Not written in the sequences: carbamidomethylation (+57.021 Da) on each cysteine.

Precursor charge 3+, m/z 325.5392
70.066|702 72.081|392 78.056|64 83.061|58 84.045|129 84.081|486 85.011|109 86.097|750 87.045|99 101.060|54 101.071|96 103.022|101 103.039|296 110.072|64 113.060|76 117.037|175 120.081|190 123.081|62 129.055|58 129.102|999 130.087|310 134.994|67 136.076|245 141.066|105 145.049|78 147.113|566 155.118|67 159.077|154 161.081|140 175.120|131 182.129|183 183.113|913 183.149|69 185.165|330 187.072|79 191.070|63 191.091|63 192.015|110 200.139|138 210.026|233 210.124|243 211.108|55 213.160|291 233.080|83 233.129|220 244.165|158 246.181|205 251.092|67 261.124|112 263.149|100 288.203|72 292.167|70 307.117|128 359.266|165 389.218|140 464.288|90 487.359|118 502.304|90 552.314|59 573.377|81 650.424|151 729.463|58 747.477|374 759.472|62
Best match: QVPYKIVK - 0.99
Modified residues: none
Chemical formula: C47H79N11O11
Theoretical neutral mass: 973.5961 Da
Cleavages seen: 6 of 7
From protein: Import motor subunit, mitochondrial (SSC1, P0CS90)
Location: 116-123
Observed mass: 973.596 Da
Stretches of unproven order: Q1-V2
Peak labels:
mz,ion
70.066,Imm-P
72.081,Imm-V
84.045,Imm-Q-NH3
84.081,Imm-K-NH3
86.097,Imm-L/I
101.071,a1
129.102,y1-H2O
130.087,y1-NH3
136.076,Imm-Y
147.113,y1
200.139,a2
210.124,b2-H2O
211.108,b2-NH3
246.181,y2
359.266,y3
389.218,int(PYK)
487.359,y4
502.304,int(PYKI)
650.424,y5
747.477,y6

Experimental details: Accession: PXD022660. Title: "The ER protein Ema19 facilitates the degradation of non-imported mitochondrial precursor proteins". The study's record names Chlamydomonas reinhardtii and Saccharomyces cerevisiae. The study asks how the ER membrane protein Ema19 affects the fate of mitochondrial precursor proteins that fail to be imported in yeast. Experimental condition: material: cell lysate; medium: full medium with 2% glucose; extract: GFP-Trap co-immunoprecipitation, on-bead tryptic digest. Enzyme used for proteolysis: trypsin. Instrument for these spectra: Q Exactive HF. Where isotope peaks gave a fragment's charge, it was converted to its singly charged m/z.